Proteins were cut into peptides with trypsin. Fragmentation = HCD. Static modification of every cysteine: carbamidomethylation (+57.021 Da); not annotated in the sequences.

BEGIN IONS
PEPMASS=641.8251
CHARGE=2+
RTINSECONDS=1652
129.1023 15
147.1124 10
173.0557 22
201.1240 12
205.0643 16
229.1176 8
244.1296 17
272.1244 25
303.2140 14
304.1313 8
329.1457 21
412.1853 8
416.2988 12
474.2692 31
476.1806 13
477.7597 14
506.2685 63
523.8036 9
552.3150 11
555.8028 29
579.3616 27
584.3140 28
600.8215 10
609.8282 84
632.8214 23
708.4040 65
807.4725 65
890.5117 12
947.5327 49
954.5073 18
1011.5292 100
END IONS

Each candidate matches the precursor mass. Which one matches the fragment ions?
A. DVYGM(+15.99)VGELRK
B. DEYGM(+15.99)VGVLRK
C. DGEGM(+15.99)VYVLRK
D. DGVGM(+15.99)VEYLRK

(D)
Count the b and y ions that match: 4 for A, 4 for B, 6 for C and 16 for D.

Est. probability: 0.99
Matched peaks: y1-H2O = 129.1023, y1 = 147.1124, b2 = 173.0557, int(VE-CO) = 201.1240, int(GM(+15.99)) = 205.0643, int(VE) = 229.1176, a3 = 244.1296, b3 = 272.1244, y2 = 303.2140, int(VGM(+15.99)) = 304.1313, b4 = 329.1457, b5-CH4SO = 412.1853, y3 = 416.2988, y8-CH4SO++ = 474.2692, b5 = 476.1806, y7++ = 477.7597, y8++ = 506.2685, y9-CH4SO++ = 523.8036, y10-CH4SO++ = 552.3150, y9++ = 555.8028, y4 = 579.3616, y10++ = 584.3140, prec-CH4SO++ = 609.8282, prec-H2O++ = 632.8214, y5 = 708.4040, y6 = 807.4725, y7-CH4SO = 890.5117, y8-CH4SO = 947.5327, y7 = 954.5073, y8 = 1011.5292